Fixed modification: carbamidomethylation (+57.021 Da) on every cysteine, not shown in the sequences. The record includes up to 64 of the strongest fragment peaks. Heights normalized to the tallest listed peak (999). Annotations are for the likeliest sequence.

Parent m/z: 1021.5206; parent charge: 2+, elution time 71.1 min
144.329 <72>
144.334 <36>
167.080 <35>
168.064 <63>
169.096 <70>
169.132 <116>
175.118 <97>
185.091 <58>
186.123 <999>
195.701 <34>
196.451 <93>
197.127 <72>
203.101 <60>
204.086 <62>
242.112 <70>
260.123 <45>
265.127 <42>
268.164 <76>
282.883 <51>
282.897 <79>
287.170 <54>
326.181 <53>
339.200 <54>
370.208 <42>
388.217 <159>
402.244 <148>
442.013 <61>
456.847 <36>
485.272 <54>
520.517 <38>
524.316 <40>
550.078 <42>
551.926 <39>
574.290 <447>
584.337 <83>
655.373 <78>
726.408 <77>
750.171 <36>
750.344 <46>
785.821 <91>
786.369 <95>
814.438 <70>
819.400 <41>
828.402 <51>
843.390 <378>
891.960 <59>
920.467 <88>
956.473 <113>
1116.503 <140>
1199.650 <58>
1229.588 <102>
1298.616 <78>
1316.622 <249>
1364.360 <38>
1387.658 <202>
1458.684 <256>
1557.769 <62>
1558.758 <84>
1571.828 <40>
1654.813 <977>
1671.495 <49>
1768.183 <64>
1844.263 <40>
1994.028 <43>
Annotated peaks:
- 175.118: y1
- 402.244: y3
- 574.290: y5
- 786.369: y7
- 843.390: y8
- 956.473: y9
- 1116.503: y10
- 1229.588: y11
- 1316.622: y12
- 1387.658: y13
- 1458.684: y14
- 1557.769: y15
- 1654.813: y16
- 891.960: y17^2
- 920.467: y18^2
- 203.101: b2
- 260.123: b3
- 388.217: b4
- 485.272: b5
- 584.337: b6
- 655.373: b7
- 726.408: b8
- 1199.650: b12
- 1298.616: y12-H2O
- 819.400: y16-NH3^2
- 185.091: b2-H2O
- 242.112: b3-H2O
- 370.208: b4-H2O
- 169.132: int. PV-CO
- 186.123: int. GK
- 197.127: int. PV
- 268.164: int. PVA
- 287.170: int. TGK
- 339.200: int. PVAA
ID: TTGKPVAASLCIGPDGDLNR
Conf.: 0.99
Modified residues: only the fixed ones
Monoisotopic mass: 2041.0262 Da
Explained intensity: 78%
Bonds covered: 15 of 19

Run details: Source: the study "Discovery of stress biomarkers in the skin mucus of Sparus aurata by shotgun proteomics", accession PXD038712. The sample originates from Sparus aurata. The sample: material: skin mucus; treatment: hypoxia. Enzymatic digestion was performed using trypsin. Data were collected on Q Exactive.